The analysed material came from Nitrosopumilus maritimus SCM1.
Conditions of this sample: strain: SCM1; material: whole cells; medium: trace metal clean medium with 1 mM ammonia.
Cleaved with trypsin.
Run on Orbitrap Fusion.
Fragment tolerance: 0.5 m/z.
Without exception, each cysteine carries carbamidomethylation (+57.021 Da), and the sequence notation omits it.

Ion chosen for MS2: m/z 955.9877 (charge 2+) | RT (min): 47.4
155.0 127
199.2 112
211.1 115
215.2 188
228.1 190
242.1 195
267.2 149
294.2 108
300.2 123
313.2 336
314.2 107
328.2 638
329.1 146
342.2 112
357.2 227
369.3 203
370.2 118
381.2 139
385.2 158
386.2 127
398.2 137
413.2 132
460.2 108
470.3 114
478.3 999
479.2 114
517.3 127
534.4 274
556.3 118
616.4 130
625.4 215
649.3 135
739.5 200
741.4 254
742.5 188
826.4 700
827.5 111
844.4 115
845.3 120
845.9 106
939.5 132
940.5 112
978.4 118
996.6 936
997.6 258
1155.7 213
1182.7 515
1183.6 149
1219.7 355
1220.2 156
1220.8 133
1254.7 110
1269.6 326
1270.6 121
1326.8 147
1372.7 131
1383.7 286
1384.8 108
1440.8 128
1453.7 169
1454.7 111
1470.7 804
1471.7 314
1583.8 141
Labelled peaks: 294.2 y2 +FK | 381.2 y3 +S | 478.3 y4 +P | 739.5 y6 +NF | 826.4 y7 +S | 939.5 y8 +I | 470.3 y8 2+ | 996.6 y9 +G | 1182.7 y10 +W | 1269.6 y11 +S | 1383.7 y12 +N | 1470.7 y13 +S | 1583.8 y14 +I | 215.2 b2 +VD | 328.2 b3 +I | 460.2 y4-H2O | 1453.7 y13-NH3 | 1155.7 b11-NH3 | 300.2 a3 | 413.2 a4 | 625.4 y5 or b6-NH3 | 479.2 y4 isotope | 827.5 y7 isotope | 997.6 y9 isotope | 1183.6 y10 isotope | 1270.6 y11 isotope | 1384.8 y12 isotope | 1454.7 y13-NH3 isotope | 1471.7 y13 isotope
Assignment: VDIISNSWGISNFPSFK, probability 99%
Mass error: +1.8 ppm | Backbone bonds with an ion: 13 of 16 | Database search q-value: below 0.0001 | Source protein: Peptidase S8 and S53 subtilisin kexin sedolisin (Nmar_1545, A9A4Y7) | Protein's organism: Nitrosopumilus maritimus | Neutral mass: 1909.961 Da